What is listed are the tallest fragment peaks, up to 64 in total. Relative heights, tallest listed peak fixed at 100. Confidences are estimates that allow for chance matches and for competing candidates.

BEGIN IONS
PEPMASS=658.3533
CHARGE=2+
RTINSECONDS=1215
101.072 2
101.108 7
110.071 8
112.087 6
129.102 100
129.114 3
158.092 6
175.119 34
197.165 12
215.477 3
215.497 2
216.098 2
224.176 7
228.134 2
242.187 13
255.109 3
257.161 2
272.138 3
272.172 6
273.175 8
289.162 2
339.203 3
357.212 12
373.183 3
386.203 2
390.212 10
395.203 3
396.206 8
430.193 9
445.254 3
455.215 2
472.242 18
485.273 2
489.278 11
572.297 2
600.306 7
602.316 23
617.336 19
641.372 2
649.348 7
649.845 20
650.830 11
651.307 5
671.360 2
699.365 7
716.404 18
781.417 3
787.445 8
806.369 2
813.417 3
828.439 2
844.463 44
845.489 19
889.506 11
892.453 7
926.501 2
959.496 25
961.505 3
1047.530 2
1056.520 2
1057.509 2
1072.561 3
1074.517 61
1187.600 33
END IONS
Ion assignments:
- y1, 175.119
- y2, 289.162
- y3, 390.212
- y4, 489.278
- y5, 617.336
- y6, 716.404
- y7, 787.445
- y8, 844.463
- y9, 959.496
- y10, 1074.517
- y11, 1187.600
- b2, 242.187
- b3, 357.212
- b4, 472.242
- b6, 600.306
- b7, 699.365
- b9, 926.501
- y1-NH3, 158.092
- y2-NH3, 272.138
- y3-NH3, 373.183
- y10-H2O, 1056.520
- b2-H2O, 224.176
- b3-H2O, 339.203
- b4-NH3, 455.215
- a1, 101.108
- p-H2O^2, 649.348
- p-NH3^2, 649.845
- internal TN, 216.098
- internal VQ, 228.134
- Q immonium, 101.072
- R-NH3 immonium, 112.087
- R immonium, 129.114
ID: KLDDGAVQVTNR
P(correct): 0.99
Mods: none
Calculated monoisotopic mass: 1314.6892 Da
Precursor mass error: +2.2 ppm
Bond coverage: 11 of 11
Taxon: Frankia alni
Order taken from the database: none

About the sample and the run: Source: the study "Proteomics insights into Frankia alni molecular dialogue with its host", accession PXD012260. The material is from Frankia alni ACN14a. Digestion enzyme: trypsin. Measured on Q Exactive.